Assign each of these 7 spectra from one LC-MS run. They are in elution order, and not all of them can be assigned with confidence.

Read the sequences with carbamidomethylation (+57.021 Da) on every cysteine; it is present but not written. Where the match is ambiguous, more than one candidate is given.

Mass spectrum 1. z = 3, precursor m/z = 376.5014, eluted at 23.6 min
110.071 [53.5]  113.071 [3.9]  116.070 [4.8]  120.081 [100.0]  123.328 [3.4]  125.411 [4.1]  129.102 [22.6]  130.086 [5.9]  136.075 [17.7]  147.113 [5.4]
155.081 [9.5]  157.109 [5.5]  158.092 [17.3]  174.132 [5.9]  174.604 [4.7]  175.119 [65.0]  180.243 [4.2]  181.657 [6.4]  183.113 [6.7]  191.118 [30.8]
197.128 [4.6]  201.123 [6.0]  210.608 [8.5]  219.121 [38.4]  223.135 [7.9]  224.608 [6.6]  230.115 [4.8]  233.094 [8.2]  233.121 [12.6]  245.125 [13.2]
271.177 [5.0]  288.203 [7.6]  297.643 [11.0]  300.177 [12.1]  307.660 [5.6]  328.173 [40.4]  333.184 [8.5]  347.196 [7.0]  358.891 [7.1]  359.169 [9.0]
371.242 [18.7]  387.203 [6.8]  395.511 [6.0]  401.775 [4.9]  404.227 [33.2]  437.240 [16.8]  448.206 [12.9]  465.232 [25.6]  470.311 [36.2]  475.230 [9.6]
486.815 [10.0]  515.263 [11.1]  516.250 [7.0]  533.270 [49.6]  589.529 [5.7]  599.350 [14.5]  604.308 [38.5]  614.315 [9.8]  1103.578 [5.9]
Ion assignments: -
Suggested sequence: no peptide assigned

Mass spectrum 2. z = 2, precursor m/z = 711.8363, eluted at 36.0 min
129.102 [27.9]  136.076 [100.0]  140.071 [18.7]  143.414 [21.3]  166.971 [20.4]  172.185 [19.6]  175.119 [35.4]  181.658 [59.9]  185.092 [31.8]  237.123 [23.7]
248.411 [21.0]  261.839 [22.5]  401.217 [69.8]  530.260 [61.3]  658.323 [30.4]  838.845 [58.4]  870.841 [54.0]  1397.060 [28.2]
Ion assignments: -
Suggested sequence: unknown

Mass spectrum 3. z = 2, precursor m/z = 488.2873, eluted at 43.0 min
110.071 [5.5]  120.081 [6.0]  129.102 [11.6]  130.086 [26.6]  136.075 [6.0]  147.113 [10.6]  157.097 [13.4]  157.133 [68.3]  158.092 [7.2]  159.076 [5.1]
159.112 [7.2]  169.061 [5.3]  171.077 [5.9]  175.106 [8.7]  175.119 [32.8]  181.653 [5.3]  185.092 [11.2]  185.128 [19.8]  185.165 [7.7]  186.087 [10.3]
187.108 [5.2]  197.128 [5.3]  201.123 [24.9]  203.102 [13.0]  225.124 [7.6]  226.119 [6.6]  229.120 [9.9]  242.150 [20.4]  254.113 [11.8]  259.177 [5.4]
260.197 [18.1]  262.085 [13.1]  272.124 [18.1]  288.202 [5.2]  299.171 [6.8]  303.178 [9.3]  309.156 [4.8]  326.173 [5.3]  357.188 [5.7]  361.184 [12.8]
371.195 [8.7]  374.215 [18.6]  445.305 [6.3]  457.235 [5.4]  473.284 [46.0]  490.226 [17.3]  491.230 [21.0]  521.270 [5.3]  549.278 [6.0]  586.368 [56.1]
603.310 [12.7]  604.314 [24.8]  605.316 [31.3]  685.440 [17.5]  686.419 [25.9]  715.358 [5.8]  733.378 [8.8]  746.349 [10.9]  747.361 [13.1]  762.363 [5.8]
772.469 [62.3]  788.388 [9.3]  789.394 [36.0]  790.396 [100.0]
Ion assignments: -
Suggested sequence: no reliable match
Seems to contain ions of: TTSVIVAGAR, charge 2, m/z 487.79; its peaks: y1 175.119 | b2 203.102 | y3 303.178 | y4 374.215 | y5 473.284 | y6 586.368 | y7 685.440 | y8 772.469

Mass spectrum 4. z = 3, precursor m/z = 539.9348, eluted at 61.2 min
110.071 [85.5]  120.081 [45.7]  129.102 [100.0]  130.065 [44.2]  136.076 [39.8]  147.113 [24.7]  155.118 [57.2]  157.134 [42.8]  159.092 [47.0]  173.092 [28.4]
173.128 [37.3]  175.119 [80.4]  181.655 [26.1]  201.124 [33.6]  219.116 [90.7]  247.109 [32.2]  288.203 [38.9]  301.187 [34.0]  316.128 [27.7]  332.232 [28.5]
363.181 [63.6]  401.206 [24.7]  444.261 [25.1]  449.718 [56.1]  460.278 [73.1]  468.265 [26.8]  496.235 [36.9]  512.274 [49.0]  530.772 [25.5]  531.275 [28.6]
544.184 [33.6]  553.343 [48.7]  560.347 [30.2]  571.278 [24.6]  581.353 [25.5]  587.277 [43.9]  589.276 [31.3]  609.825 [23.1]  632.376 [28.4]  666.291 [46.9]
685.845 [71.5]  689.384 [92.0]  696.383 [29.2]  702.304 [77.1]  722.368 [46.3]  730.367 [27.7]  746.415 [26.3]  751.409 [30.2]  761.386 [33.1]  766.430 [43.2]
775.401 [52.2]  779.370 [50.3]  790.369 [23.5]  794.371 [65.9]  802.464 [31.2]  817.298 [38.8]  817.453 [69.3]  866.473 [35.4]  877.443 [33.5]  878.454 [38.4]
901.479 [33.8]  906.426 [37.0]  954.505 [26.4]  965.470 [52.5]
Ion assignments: -
Suggested sequence: unidentified
Seems to contain ions of: HM[Oxidation]GSDWSIEIDGKK, charge 3, m/z 540.26; its peaks: y1 147.113 | y3 332.232 | b5 544.184 | y6 689.384 | y7 802.464 | b7 817.298

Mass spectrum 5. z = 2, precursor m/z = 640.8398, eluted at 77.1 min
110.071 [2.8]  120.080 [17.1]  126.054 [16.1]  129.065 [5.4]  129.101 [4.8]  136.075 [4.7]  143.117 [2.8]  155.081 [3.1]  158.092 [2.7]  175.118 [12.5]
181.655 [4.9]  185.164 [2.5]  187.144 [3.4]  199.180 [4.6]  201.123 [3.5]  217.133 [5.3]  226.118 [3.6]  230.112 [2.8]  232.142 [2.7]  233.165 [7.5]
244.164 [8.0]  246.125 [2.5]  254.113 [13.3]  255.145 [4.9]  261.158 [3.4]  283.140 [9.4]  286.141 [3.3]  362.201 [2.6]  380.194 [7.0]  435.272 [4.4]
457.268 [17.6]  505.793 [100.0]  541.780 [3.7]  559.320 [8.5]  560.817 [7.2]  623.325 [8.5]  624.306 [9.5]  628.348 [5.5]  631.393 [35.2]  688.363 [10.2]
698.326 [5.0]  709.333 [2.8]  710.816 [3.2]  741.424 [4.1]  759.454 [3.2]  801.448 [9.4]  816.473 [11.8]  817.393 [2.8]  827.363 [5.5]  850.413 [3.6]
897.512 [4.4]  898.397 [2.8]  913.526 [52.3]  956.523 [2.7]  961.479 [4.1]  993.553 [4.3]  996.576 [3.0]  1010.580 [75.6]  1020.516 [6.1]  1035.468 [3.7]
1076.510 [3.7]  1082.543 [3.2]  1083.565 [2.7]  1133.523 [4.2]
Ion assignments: -
Suggested sequence: not identified
Seems to contain ions of: FGDCLEGDLVR, charge 2, m/z 640.80; its peaks: y1 175.118 | y5 559.320 | y6 688.363 | y7 801.448 | y8 961.479 | y9 1076.510 | y10 1133.523

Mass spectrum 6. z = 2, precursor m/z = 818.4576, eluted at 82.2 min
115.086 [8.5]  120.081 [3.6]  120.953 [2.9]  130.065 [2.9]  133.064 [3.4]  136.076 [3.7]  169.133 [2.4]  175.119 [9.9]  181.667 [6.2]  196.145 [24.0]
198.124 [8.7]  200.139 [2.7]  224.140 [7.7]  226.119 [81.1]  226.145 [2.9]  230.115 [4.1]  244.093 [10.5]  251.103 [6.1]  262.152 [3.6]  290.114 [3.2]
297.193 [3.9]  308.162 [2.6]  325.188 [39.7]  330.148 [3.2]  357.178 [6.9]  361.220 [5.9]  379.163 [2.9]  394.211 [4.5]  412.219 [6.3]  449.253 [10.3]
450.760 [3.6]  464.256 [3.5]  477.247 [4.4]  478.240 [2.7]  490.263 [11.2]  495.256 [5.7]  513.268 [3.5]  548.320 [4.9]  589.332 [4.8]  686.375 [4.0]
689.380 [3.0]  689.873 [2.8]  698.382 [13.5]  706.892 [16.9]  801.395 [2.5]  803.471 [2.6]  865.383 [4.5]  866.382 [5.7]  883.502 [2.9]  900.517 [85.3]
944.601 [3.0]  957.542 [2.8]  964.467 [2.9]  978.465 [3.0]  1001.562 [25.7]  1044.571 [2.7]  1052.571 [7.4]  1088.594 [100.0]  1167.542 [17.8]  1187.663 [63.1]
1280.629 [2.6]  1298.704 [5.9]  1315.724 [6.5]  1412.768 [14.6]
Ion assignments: -
Suggested sequence: no reliable match

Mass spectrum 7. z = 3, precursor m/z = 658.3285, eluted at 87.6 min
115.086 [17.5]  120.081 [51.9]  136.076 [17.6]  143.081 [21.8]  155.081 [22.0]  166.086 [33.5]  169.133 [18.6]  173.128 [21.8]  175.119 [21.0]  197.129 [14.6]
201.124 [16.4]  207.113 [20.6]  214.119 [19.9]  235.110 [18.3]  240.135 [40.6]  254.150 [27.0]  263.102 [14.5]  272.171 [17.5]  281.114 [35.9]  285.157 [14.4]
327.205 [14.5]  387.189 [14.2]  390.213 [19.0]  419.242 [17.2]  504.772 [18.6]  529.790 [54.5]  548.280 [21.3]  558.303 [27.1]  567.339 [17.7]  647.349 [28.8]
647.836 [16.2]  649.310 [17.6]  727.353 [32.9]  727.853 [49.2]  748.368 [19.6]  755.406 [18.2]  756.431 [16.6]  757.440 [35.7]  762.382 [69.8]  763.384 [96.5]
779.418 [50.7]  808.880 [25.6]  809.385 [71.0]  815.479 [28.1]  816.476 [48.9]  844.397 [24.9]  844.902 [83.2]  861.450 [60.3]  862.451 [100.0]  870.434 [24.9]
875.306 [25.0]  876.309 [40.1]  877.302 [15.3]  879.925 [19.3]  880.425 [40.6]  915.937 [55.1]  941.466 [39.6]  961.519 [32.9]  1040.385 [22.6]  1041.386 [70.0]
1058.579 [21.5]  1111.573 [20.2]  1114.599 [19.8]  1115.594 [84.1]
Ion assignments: -
Suggested sequence: unknown

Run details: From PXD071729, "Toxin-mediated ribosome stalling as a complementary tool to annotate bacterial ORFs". The sample was sourced from Mycobacterium tuberculosis H37Rv. The protease used was trypsin. Recorded on Orbitrap Eclipse.